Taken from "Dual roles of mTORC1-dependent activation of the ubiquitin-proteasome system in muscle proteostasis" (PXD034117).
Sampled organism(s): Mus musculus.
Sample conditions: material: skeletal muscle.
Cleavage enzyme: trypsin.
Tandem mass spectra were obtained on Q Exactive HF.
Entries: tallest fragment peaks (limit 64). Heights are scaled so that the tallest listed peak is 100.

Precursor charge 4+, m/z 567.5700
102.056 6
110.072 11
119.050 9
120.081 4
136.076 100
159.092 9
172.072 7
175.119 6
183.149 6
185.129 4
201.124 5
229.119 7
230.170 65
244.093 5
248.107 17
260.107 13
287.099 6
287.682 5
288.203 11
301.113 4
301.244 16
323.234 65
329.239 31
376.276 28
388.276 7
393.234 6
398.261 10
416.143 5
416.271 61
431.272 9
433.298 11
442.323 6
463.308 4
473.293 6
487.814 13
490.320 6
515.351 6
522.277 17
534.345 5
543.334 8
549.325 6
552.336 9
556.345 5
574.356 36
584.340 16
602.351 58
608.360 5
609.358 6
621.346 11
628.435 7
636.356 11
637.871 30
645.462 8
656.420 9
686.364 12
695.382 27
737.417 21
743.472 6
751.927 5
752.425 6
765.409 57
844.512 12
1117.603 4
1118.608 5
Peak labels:
376.276 y1
645.462 y3
323.234 y3^2+
431.272 y5^2+
487.814 y6^2+
552.336 y7^2+
609.358 y8^2+
637.871 y9^2+
695.382 y10^2+
751.927 y11^2+
329.239 b1
416.271 b2
602.351 b3
765.409 b4
515.351 y2-17
628.435 y3-17
844.512 y5-17
543.334 y7-18^2+
398.261 b2-18
584.340 b3-18
301.244 a1
388.276 a2
574.356 a3
737.417 a4
172.072 GN internal
201.124 LD-28 internal
229.119 LD internal
244.093 NE internal
287.099 DGN internal
301.113 GNE internal
416.143 DGNE internal
102.056 Imm-E
136.076 Imm-Y
159.092 Imm-W
230.170 intact tag
752.425 y11^2+ isotope
Peptide: [+229.1629]-VSWYLDGNEITDLRK[+229.1629] - very strong
Molecular formula: C97[13C]8H165N23[15N]2O30 | Calculated monoisotopic mass: 2266.2363 Da | Error: +6.4 ppm | Bonds covered: 12 of 14 | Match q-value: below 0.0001 | Protein match: Titin (Ttn, A2ASS6) | Organism: Mus musculus